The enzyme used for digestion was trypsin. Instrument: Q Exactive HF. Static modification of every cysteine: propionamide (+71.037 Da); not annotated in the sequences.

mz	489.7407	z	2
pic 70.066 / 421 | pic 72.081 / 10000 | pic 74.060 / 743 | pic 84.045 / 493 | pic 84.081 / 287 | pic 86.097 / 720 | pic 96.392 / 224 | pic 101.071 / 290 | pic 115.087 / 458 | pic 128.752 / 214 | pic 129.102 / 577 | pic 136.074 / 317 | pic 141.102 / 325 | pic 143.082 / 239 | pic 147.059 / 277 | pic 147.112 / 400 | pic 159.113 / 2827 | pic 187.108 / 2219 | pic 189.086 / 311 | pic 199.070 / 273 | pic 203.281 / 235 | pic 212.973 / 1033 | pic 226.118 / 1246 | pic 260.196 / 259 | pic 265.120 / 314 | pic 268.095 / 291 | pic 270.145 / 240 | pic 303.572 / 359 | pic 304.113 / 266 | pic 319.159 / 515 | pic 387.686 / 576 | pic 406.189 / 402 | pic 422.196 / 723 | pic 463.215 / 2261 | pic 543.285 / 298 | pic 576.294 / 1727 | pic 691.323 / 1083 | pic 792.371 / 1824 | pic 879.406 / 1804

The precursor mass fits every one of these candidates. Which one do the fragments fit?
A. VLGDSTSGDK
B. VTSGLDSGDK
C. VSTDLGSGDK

C fits best. Series b and y, matched ions: 4 for A, 5 for B and 9 for C.

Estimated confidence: 0.99
Marked peaks:
72.081 → V immonium
74.060 → T immonium
84.081 → K-NH3 immonium
86.097 → L/I immonium
129.102 → y1-H2O
147.112 → y1
159.113 → a2
187.108 → b2
189.086 → int ST
270.145 → b3-H2O
304.113 → int STD
319.159 → y3
387.686 → y8-H2O++
406.189 → y4
463.215 → y5
576.294 → y6
691.323 → y7
792.371 → y8
879.406 → y9